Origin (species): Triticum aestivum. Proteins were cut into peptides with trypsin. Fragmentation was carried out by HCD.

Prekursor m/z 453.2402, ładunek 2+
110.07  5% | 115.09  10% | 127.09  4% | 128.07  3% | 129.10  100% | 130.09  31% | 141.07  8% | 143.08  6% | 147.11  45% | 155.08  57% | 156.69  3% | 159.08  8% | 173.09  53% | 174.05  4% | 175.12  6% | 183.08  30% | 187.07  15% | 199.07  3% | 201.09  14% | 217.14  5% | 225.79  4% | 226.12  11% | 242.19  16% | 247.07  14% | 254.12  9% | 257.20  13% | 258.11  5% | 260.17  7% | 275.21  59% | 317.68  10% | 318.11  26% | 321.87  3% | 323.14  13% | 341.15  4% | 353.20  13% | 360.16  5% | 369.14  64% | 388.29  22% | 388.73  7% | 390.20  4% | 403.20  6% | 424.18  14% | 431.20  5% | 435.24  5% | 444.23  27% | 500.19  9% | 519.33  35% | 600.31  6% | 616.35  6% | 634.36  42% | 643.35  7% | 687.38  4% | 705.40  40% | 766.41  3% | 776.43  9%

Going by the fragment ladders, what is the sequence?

Precursor (2+) at m/z 453.2402: neutral mass 904.466 Da.

y ions in order from the C-terminus, measured from water plus a proton (19.018):
y1 147.11: +128.09 = K
y2 275.21: +128.10 = K
y3 388.29: +113.08 = L/I
y4 519.33: +131.04 = M
y5 634.36: +115.03 = D
y6 705.40: +71.04 = A
y7 776.43: +71.03 = A
Gap from the last y ion to MH+: 129.04 = E

It matches EAADMIKK, which is 904.469 Da by calculation. The ladders do not distinguish L from I.

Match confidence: almost certain
Assignments: 115.09 = int AA-CO, 129.10 = y1-H2O, 130.09 = y1-NH3, 143.08 = int AA, 147.11 = y1, 159.08 = int AD-CO, 173.09 = a2, 183.08 = b2-H2O, 187.07 = int AD, 201.09 = b2, 242.19 = int IK, 247.07 = int DM, 254.12 = b3-H2O, 257.20 = y2-H2O, 258.11 = int AAD, 260.17 = y4++, 275.21 = y2, 317.68 = y5++, 318.11 = int ADM, 353.20 = y6++, 360.16 = int DMI, 369.14 = b4-H2O, 388.29 = y3, 388.73 = y7++, 431.20 = int ADMI, 444.23 = precursor-H2O++, 500.19 = b5-H2O, 519.33 = y4, 616.35 = y5-H2O, 634.36 = y5, 687.38 = y6-H2O, 705.40 = y6, 776.43 = y7